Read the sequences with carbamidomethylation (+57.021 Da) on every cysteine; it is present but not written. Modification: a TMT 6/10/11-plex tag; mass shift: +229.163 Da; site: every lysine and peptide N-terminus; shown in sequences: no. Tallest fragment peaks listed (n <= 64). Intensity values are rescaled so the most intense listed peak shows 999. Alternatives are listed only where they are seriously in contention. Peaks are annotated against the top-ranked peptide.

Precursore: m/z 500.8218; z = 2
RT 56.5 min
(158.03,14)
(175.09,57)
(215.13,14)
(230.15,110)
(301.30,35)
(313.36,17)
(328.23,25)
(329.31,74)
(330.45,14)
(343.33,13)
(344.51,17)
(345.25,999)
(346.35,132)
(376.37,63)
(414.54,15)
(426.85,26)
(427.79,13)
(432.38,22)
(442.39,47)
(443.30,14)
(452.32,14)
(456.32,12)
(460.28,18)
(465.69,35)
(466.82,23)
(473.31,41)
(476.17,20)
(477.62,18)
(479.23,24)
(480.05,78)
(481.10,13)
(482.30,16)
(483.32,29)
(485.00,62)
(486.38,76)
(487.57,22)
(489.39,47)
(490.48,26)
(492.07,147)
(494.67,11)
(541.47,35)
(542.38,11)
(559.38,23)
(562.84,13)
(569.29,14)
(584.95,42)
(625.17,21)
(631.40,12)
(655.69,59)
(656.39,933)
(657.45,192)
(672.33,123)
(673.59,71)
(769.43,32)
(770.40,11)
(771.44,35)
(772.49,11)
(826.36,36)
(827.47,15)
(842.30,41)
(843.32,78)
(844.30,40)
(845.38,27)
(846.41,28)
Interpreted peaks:
175.09  y1
345.25  y3
559.38  y5
672.33  y6
329.31  b1
442.39  b2
656.39  b4
769.43  b5
826.36  b6
301.30  a1
492.07  parent-H2O²⁺
657.45  b4 isotope
770.40  b5 isotope
827.47  b6 isotope
Call: VIVDIGR
Reliability: near certain, 99%
Modified residues: only the fixed ones | Mass error: +1.1 ppm | Backbone bonds with an ion: 5 of 6 | Source protein: Exportin-6 (XPO6, Q96QU8) | Location: 113-119 | Observed mass: 999.629 Da | Order not fixed by the main ion series: V3-D4

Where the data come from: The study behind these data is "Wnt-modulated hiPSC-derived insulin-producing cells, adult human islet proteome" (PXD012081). The analysed material came from Homo sapiens. Sample conditions: run type: fraction series; material: hiPSC-derived pancreatic endocrine cells and adult pancreatic islets (mixed in TMT pool); extract: basic pH reversed-phase peptide fraction. Enzymatic digestion was performed using trypsin. Precursors were fragmented using CID; instrument: Orbitrap Fusion. Expect fragment mass errors of up to 0.5 m/z.